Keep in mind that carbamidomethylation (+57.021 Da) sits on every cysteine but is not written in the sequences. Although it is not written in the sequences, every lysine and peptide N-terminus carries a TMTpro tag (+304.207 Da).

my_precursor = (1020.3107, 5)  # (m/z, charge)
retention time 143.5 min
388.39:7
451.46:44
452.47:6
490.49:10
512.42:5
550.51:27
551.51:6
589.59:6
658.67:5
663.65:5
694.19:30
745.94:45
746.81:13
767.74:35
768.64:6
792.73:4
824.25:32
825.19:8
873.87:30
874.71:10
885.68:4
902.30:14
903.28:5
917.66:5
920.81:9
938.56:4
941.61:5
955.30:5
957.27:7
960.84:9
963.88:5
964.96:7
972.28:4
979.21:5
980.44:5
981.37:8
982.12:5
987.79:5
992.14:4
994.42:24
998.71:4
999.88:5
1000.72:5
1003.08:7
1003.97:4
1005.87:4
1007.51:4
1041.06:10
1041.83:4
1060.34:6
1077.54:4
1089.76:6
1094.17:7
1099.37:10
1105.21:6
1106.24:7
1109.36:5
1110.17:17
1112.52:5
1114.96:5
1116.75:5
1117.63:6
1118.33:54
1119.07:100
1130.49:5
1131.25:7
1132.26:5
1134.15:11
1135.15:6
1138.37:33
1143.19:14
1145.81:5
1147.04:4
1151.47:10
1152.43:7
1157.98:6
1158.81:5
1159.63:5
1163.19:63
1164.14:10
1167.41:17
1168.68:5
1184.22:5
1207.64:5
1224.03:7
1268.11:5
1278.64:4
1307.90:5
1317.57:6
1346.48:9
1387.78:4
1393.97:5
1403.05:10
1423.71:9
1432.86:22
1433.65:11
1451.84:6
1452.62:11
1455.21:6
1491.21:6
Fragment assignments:
* 451.46 = y1
* 550.51 = y2
* 1099.37 = y23³⁺
* 1151.47 = y25³⁺
* 694.19 = b9²⁺
* 824.25 = b11²⁺
* 1118.33 = b14²⁺ or y24³⁺
* 452.47 = y1 13C
* 551.51 = y2 13C
Call: QFSENIYEAFLVGKPSDCTLASAQCNEYSEEEELVK (good, 90%)
Mods: only the fixed ones | Calculated mass: 5096.5093 Da | Precursor error: +1.5 ppm | Matched intensity: 20% | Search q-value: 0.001 | From protein: ATP-dependent RNA helicase DHX30 (DHX30, Q7L2E3) | Position in protein: 981-1016 | Organism: Homo sapiens | Stretches of unproven order: Q1-A9, F10-L11, V12-G13, K14-L34

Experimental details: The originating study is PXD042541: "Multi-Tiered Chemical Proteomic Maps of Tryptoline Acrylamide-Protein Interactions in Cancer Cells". organism=Homo sapiens. Sample details: strain: Ramos; material: cells. For digestion, trypsin was used. MS2 fragmentation method: CID. The fragment scans are low resolution (about ±0.5 m/z).